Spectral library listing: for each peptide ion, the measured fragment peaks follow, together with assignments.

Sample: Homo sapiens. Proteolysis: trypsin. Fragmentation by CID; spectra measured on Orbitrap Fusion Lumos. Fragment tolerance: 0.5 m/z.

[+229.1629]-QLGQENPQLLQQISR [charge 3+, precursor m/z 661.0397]
1350.68:54 <b10>
1237.67:54 <b9>
1145.47:39
1124.53:52 <b8>
1082.62:164 <y9>
991.12:30
985.52:65 <y8>
968.55:31
904.07:250 <b14 2+>
900.44:215 <b6 isotope>
899.45:736 <b6>
895.50:64
894.89:86
871.73:35
860.59:928 <b13 2+>
858.56:41 <y7 isotope>
857.57:261 <y7>
852.04:98
838.23:47
829.36:37
828.66:32
804.74:37
803.92:208
798.69:31
795.08:44
786.51:32 <b5 isotope>
785.46:147 <b5>
755.42:55
745.38:64 <y6 isotope>
744.43:408 <y6>
740.22:33
739.53:66
732.35:87
727.37:31
705.45:56
698.85:55
689.29:101
680.47:43
675.99:302 <b10 2+>
656.35:35 <b4>
652.14:106
651.22:52
650.09:83
649.36:379
646.54:85
645.73:118
644.50:87
643.30:141
640.95:42
640.01:91
639.32:100 <b4-NH3>
637.93:38
636.92:79
633.79:42
632.29:65 <y5 isotope>
631.35:424 <y5>
630.36:36
629.51:71
628.67:69
625.35:37
621.99:36
621.16:40
619.93:193
619.28:833 <b9 2+>
617.77:38
614.39:41
611.82:41
610.78:209
599.30:38
598.59:159
596.77:44
590.12:40
580.44:58
576.32:84
564.14:30
562.89:311 <b8 2+>
561.92:59
554.33:212
541.89:999 <y9 2+>
533.29:62
532.67:42
528.36:56 <b3>
507.43:60
504.19:35 <y4 isotope>
503.27:257 <y4>
499.86:170
498.67:44
494.35:32
471.30:73 <b2>
450.28:72
447.27:71
441.50:51
429.28:35 <y7 2+>
418.61:40
393.17:43
376.27:117
375.24:146 <y3>
358.18:37
262.09:205 <y2>
226.10:113
Certainty: high

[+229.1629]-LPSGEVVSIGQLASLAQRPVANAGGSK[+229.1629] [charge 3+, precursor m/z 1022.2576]
1955.15:15
1693.89:11
1656.91:14
1655.99:15
1585.78:18
1584.75:12
1567.80:11
1456.41:57
1455.65:131
1454.53:181
1447.72:12
1446.93:33
1445.61:24
1418.83:66
1410.80:12
1409.77:12
1385.74:13
1384.77:12
1367.74:10
1363.72:14
1362.32:999
1361.70:82 <y26 2+>
1354.63:50
1353.44:103 <y26-NH3 2+>
1345.81:23
1344.05:14
1323.73:23
1313.75:43 <y11>
1309.52:12
1302.28:11
1297.71:16
1296.76:19
1283.63:15
1270.22:42
1269.46:10
1244.99:12
1241.99:10
1209.69:16
1177.13:65 <y22 2+>
1168.66:11
1152.60:18
1127.66:82
1126.99:21
1116.98:10
1112.75:10
1111.59:12
1094.65:15
1093.66:13
1078.03:120 <y20 2+>
1068.56:11
1034.45:30
1030.67:23 <y9 isotope>
1029.56:28 <y9>
1013.66:23
1012.61:13
1010.63:10
1005.57:11
1004.63:117
1002.95:16
1000.91:22
999.53:20 <b8 isotope>
998.55:25 <b8>
994.58:13
990.52:14
981.66:10
980.70:17
977.98:100 <y18 2+>
971.25:12
970.05:18
968.90:12
955.77:12
949.36:21 <y17 2+>
923.44:25
912.58:15 <b7 isotope>
911.61:37 <b7>
908.33:27 <y26 3+>
905.60:19
885.30:29 <y16 2+>
833.36:17
828.82:39
812.50:25 <b6>
793.13:24 <y14 2+>
762.45:16
721.30:20
714.32:12 <b5 isotope>
713.42:34 <b5>
692.99:25 <y12 2+>
648.45:20 <y5>
593.49:11
577.38:23 <y4>
376.26:11
343.24:71 <b1>
315.23:19
Certainty: high

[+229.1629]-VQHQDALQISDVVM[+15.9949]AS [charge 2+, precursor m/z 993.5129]
1664.59:19
1663.68:25 <b13 isotope>
1662.80:61 <b13>
1563.76:156 <b12>
1464.70:79 <b11>
1349.73:74 <b10>
1331.69:36 <b10-H2O>
1263.57:29 <b9 isotope>
1262.68:313 <b9>
1261.13:18
1252.48:32
1234.55:18
1212.57:35
1149.61:205 <y11 or b8>
1102.39:18
1077.43:20
1076.50:68
1026.47:31
1022.51:19 <b7 isotope>
1021.56:150 <b7>
984.64:21 <precursor-H2O 2+>
976.57:22
975.53:139
965.53:41 <y9>
963.36:18
962.15:25
961.43:228
960.52:22
958.92:20
957.35:37
952.59:35
951.73:123
949.54:25
944.50:22
943.25:37
942.32:30
941.00:546 <b15 2+>
939.02:39
935.89:31
926.90:20
921.56:86
909.29:18
908.59:117 <b6>
906.36:19
905.45:551 <b14 2+>
902.43:28
901.04:25
900.06:23
896.54:37
895.48:86
879.38:35
878.47:418
877.46:74
873.41:77
850.53:59
837.42:138 <y8 or b5>
832.03:511 <b13 2+>
823.05:59
819.18:20
817.84:42
807.49:320
806.54:72
782.43:537 <b12 2+>
773.57:37
768.50:74
750.44:999
749.47:281
744.39:31
733.98:29
732.87:440 <b11 2+>
724.03:57
722.38:80 <b4>
721.37:46
666.40:25
652.23:23
651.34:842
650.34:449
649.38:18
637.26:19 <y6>
631.83:112 <b9 2+>
623.34:161
622.39:70
619.26:45 <y6-H2O>
594.37:39 <b3>
575.29:79
548.20:30
538.25:323
537.28:276
520.14:22
510.30:89
509.25:86
457.23:23 <b2>
447.28:26
446.22:46
423.26:26 <y4>
401.09:22
391.25:73
390.25:172
363.22:33
362.23:36
Certainty: high